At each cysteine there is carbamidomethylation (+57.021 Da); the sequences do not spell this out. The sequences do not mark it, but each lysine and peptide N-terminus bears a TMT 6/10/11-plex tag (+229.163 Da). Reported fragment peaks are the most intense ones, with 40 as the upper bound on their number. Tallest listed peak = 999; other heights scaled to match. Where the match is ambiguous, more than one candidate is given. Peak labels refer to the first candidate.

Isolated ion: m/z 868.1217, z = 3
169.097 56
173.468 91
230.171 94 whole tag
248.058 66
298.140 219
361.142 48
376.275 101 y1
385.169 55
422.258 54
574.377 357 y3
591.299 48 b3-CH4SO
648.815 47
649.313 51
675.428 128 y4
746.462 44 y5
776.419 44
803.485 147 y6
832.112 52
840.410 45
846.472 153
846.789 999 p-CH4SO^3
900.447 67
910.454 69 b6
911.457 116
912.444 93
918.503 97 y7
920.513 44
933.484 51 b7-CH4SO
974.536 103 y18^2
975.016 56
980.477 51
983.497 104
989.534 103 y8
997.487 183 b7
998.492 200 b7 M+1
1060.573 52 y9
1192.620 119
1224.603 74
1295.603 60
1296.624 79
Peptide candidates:
* M(ox)YDLAASPAEILAADGATPTK, carrying a sodium ion in place of a proton (+21.982 Da) at an undetermined site [0.90]

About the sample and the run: Species: Chlamydomonas reinhardtii. The sample: material: extracellular vesicles from culture medium. Proteins were proteolysed with trypsin. These are HCD spectra acquired on Orbitrap Fusion.